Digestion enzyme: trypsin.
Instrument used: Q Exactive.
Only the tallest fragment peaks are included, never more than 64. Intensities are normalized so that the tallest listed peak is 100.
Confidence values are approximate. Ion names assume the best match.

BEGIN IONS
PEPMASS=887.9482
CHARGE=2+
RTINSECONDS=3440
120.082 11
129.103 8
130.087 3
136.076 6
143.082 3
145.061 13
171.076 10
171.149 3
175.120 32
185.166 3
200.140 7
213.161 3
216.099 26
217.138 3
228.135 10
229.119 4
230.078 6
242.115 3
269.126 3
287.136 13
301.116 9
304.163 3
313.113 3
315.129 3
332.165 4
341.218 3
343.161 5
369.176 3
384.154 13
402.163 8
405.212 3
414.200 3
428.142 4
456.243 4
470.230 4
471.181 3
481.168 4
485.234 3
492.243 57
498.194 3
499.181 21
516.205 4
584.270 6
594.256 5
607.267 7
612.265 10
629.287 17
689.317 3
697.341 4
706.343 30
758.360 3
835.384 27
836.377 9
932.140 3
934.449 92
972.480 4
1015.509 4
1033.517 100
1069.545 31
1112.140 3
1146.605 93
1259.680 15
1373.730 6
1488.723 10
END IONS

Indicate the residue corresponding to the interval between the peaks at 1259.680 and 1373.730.
A residue mass of 114.043, that of asparagine (N), matches the observed gap of 114.050.

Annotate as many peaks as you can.
175.120: y1 +R
304.163: y2 +E
405.212: y3 +T
492.243: y4 +S
607.267: y5 +D
706.343: y6 +V
835.384: y7 +E
934.449: y8 +V
1033.517: y9 +V
1146.605: y10 +L
1259.680: y11 +L
1373.730: y12 +N
145.061: b2 +SG
216.099: b3 +A
287.136: b4 +A
402.163: b5 +D
516.205: b6 +N
629.287: b7 +L
1069.545: b11
689.317: y6-NH3
1015.509: y9-H2O
269.126: b4-H2O
384.154: b5-H2O
498.194: b6-H2O
499.181: b6-NH3
612.265: b7-NH3
143.082: internal-AA
185.166: internal-LV-CO
200.140: internal-NL-CO
213.161: internal-LV
228.135: internal-NL
229.119: internal-VE
230.078: internal-DN
301.116: internal-ADN
315.129: internal-GAAD
341.218: internal-NLL
343.161: internal-DNL
414.200: internal-ADNL
456.243: internal-DNLL

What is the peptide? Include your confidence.
SGAADNLLVVEVDSTER, near certain, 99%

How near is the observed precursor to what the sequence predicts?
Theory gives m/z 887.9445; the error is then +4.2 ppm.

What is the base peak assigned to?
Peak at m/z 1033.517, assigned y9: the last 9 residues (VVEVDSTER), charge 1+.

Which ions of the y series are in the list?
y1, y2, y3, y4, y5, y6, y7, y8, y9, y10, y11 and y12.